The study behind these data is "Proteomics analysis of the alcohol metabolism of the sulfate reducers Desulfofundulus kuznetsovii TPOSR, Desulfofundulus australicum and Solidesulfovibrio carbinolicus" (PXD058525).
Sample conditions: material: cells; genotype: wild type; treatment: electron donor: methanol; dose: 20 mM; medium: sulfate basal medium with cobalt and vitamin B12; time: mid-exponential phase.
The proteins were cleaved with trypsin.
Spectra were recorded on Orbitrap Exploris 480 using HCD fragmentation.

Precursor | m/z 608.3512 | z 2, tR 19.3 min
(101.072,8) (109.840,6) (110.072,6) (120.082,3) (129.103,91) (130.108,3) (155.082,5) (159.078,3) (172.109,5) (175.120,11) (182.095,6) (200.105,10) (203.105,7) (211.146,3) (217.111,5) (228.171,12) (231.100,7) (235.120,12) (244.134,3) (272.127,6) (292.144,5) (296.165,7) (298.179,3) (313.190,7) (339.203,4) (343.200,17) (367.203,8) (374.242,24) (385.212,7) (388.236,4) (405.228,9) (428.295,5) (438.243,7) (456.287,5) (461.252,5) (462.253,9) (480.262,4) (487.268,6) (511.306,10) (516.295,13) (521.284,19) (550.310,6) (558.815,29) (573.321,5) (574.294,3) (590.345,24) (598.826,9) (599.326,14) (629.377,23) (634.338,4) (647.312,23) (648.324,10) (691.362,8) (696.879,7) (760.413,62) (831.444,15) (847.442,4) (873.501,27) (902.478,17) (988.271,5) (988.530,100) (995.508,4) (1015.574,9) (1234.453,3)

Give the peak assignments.
y8 988.530, y6 760.413, y9++ 558.815, y7 873.501, y5 629.377, b3 343.200, y4 516.295, b2 228.171, y1 175.120, imm. Q 101.072, y9-NH3++ 550.310, b4 456.287, y3 388.236, b2-NH3 211.146

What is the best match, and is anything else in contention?
VKDIMLQNVR (prob. 99%)

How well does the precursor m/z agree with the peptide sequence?
We calculate m/z 608.3475, so the error is +6.0 ppm.

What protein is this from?
Zinc finger/thioredoxin putative domain-containing protein (C3Y92_10140, A0A4P6HLJ9, Solidesulfovibrio carbinolicus), residues 227 to 236.